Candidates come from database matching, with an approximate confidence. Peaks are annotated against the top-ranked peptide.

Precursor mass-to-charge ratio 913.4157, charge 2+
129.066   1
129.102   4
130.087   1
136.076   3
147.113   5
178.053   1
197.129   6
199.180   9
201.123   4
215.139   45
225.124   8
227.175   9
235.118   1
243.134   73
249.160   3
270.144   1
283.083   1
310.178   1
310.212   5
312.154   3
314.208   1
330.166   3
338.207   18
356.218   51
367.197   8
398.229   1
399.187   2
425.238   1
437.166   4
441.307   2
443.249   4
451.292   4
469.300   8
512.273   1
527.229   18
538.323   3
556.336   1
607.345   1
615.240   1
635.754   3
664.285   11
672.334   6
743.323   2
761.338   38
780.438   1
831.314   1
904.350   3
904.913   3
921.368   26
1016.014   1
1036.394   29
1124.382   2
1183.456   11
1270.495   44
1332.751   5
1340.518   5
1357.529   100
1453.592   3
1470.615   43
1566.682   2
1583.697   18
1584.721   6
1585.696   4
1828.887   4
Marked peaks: 129.102 = y1-H2O, 130.087 = y1-NH3, 136.076 = Imm-Y, 147.113 = y1, 199.180 = internal-II-CO, 201.123 = internal-LS, 215.139 = a2, 225.124 = b2-H2O, 227.175 = internal-II, 235.118 = internal-PH, 243.134 = b2, 310.178 = y2, 314.208 = internal-ILS, 338.207 = b3-H2O, 356.218 = b3, 367.197 = y3, 437.166 = internal-SSFD, 441.307 = a4, 451.292 = b4-H2O, 469.300 = b4, 527.229 = y4, 538.323 = b5-H2O, 556.336 = b5, 635.754 = y10++, 664.285 = y5, 761.338 = y6, 904.350 = y7-NH3, 904.913 = prec-NH3++, 921.368 = y7, 1036.394 = y8, 1183.456 = y9, 1270.495 = y10, 1340.518 = y11-NH3, 1357.529 = y11, 1453.592 = y12-NH3, 1470.615 = y12, 1566.682 = y13-NH3, 1583.697 = y13
Peptide call: EIILSSFDC[Carbamidomethyl]PHC[Carbamidomethyl]GYK
Conf.: high
Precursor mass error: -0.4 ppm; Explained intensity: 90%; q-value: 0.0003; Precursor neutral mass: 1824.817 Da

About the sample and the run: Species of origin: Nematostella vectensis. Protein digestion was performed with trypsin. Source instrument: Q Exactive. Fragments with a clear isotope pattern were recalculated as singly charged ions.